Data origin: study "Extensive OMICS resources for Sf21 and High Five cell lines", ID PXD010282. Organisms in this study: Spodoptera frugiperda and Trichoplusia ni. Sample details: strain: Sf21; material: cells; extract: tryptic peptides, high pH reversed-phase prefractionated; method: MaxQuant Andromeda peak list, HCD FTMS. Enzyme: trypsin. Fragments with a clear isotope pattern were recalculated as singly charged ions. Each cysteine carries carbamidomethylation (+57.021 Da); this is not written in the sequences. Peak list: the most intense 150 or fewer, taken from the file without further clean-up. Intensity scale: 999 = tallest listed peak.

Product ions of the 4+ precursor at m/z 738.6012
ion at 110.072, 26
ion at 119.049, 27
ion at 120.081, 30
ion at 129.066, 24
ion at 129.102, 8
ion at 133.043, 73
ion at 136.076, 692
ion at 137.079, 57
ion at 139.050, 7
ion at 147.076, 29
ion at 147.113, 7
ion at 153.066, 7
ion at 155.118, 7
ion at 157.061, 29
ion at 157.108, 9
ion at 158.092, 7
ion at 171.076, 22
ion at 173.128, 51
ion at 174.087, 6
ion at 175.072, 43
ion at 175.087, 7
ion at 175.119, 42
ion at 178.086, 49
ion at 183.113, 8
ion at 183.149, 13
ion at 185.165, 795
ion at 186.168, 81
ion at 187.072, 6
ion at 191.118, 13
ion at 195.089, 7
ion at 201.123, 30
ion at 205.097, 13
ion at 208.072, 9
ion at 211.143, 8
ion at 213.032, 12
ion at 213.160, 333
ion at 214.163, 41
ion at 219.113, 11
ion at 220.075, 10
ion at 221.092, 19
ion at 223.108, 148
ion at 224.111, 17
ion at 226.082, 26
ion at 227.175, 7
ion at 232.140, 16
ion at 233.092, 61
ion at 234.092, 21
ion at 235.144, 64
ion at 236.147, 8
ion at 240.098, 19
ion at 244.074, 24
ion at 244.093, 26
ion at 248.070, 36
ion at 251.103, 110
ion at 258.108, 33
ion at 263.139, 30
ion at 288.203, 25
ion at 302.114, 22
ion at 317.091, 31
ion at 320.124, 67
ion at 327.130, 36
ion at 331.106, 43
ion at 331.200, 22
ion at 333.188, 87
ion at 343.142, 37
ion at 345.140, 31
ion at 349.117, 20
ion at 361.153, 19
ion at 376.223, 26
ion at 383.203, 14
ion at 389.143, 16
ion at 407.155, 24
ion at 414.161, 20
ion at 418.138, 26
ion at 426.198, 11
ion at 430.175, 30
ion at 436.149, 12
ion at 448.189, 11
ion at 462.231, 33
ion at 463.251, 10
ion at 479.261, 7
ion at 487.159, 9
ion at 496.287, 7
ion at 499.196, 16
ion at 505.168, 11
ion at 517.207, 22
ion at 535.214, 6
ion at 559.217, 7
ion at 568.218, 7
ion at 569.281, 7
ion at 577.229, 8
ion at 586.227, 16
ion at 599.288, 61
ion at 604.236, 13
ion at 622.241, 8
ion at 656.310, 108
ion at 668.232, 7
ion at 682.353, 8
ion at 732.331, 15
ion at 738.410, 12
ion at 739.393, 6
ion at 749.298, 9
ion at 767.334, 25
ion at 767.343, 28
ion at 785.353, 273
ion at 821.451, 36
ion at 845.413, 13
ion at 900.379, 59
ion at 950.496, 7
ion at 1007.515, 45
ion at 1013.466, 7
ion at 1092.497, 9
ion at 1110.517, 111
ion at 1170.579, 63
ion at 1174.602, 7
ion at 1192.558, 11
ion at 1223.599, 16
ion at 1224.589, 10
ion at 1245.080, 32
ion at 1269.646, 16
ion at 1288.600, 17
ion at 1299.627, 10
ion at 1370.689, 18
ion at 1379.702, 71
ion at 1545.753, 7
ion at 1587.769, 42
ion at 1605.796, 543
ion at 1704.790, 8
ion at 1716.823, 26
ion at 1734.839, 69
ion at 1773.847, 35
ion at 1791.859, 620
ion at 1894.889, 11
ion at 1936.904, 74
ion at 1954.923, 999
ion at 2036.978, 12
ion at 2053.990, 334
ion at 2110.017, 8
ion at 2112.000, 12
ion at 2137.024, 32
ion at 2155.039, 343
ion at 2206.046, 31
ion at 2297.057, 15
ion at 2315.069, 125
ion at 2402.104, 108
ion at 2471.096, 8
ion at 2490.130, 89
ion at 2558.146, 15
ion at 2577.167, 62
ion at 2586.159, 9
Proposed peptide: LVYSSSCTVYGEPERLPIDEGHETGR 99%
Modified residues: only the fixed ones; Chemical formula: C126H195N35O45S; Theoretical neutral mass: 2950.3767 Da; Precursor error: -0.3 ppm; Intensity explained: 83%; Bond coverage: 23 of 25; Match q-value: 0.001; From protein: UDP-glucose 4-epimerase (LOC118277511, A0A9R0EYD9); Protein positions: 141-166
Fragment assignments: 1954.923 = y17, 185.165 = a2, 136.076 = immonium Y, 1791.859 = y16, 1605.796 = y14, 2155.039 = y19, 2053.990 = y18, 213.160 = b2, 785.353 = y7, 223.108 = y4-NH3²⁺, 2315.069 = y20, 1110.517 = y10, 251.103 = internal YS, 2402.104 = y21, 656.310 = y6, 333.188 = y3, 186.168 = a2 13C, 1936.904 = y17-H2O, 133.043 = immonium C(cam), 1379.702 = y12, 1734.839 = y15, 235.144 = internal VY-CO, 233.092 = internal YS-H2O, 599.288 = y5, 900.379 = y8, 137.079 = immonium Y 13C, 173.128 = internal TV-CO, 175.072 = internal SS, 331.106 = internal SCT-H2O, 175.119 = y1, 214.163 = b2 13C, 343.142 = internal CTV-H2O, 248.070 = internal SC, 1773.847 = y16-H2O, 462.231 = y4, 2137.024 = y19-H2O, 1245.080 = y22²⁺, 201.123 = internal TV, 263.139 = internal VY, 157.061 = internal SS-H2O, 147.076 = internal SS-CO, 767.343 = y7-H2O, 1716.823 = y15-H2O, 110.072 = immonium H, 376.223 = b3, 349.117 = internal SCT, 361.153 = internal CTV, 221.092 = internal YG, 1223.599 = y11, 232.140 = y2, 2558.146 = y23-H2O, 2297.057 = y20-H2O, 383.203 = internal PER, 183.149 = internal LP-CO, 2036.978 = y18-NH3, 436.149 = internal SSCT, 448.189 = internal SCTV, 1192.558 = y21-H2O²⁺, 220.075 = internal SC-CO, 463.251 = b4, 157.108 = y1-H2O, 1092.497 = y10-H2O, 236.147 = internal VY-CO 13C, 211.143 = internal LP, 183.113 = internal TV-H2O, 158.092 = y1-NH3, 195.089 = internal GH, 1013.466 = y9, 496.287 = internal PERL, 187.072 = internal GE